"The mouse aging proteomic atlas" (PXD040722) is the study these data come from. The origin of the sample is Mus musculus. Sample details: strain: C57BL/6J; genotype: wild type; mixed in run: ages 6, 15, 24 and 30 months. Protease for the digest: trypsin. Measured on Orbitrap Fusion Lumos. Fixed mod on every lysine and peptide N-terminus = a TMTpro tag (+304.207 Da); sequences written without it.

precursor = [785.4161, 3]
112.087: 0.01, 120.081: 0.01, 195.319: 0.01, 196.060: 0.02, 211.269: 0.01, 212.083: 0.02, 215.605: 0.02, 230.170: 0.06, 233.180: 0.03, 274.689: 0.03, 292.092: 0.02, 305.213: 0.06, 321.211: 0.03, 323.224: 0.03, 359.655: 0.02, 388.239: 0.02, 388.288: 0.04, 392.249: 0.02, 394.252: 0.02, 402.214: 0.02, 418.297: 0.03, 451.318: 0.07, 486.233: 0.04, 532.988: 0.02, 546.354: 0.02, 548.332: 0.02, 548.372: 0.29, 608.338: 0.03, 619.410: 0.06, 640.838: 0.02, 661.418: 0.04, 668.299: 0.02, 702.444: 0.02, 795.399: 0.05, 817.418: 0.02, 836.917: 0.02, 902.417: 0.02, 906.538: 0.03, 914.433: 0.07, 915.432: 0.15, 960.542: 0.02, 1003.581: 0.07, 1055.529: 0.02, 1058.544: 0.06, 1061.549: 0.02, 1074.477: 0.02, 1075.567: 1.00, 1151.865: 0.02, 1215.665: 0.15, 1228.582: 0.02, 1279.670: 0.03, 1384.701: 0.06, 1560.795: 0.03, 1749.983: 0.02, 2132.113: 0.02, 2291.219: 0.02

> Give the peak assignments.
y(1) = 451.32 | y(2) = 548.37 | y(2)(2+) = 274.69 | y(3) = 619.41 | y(9) = 1279.67 | b(1) = 418.30 | b(3)(2+) = 323.22 | b(6) = 960.54 | b(7) = 1075.57 | b(10) = 1384.70 | y(4)-CH4SO = 702.44 | y(6)-CH4SO = 906.54 | y(9)-CH4SO = 1215.67 | b(7)-NH3 = 1058.54 | immonium R-NH3 = 112.09 | immonium F = 120.08 | cleaved tag = 305.21

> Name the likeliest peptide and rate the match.
LAREGEDPPDGFM[Oxidation]APK (99%)

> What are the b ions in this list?
b1, b3, b6, b7 and b10.